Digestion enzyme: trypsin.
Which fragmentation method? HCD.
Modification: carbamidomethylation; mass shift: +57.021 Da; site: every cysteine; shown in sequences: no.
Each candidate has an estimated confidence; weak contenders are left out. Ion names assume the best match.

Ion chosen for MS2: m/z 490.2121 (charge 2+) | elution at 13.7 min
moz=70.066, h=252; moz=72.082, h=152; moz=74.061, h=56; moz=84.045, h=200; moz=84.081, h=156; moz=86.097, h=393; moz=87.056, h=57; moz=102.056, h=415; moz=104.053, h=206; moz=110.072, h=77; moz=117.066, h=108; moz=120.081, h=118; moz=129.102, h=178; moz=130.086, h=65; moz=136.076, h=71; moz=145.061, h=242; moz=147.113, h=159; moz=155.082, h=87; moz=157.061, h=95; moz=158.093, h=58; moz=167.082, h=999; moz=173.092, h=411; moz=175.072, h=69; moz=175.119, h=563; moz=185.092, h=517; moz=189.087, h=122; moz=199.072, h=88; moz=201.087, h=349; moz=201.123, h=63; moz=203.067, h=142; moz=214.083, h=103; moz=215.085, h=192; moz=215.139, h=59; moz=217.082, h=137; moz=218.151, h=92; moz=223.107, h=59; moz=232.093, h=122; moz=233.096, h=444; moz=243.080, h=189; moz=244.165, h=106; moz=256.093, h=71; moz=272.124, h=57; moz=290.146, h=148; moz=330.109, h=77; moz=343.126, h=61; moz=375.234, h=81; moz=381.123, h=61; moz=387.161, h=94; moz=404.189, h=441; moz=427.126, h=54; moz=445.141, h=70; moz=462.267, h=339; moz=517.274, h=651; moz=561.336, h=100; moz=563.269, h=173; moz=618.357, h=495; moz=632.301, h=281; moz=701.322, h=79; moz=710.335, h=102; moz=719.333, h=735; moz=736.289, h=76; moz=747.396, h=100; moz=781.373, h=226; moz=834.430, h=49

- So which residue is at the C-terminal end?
  Arginine, R.

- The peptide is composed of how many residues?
  Its length is 8 residues.

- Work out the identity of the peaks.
  175.12,y1 +R
290.15,y2 +D
404.19,y3 +N
517.27,y4 +L
632.30,y5 +D
719.33,y6 +S
158.09,y1-17
387.16,y3-17
701.32,y6-18
243.08,b2-18
330.11,b3-18
445.14,b4-18
102.06,a1
233.10,a2
84.05,imm(E-18)
86.10,imm(L/I)
87.06,imm(N)
104.05,imm(M)

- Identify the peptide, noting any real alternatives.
  EMSDLNDR [confident]

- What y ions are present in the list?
  y1, y2, y3, y4, y5 and y6.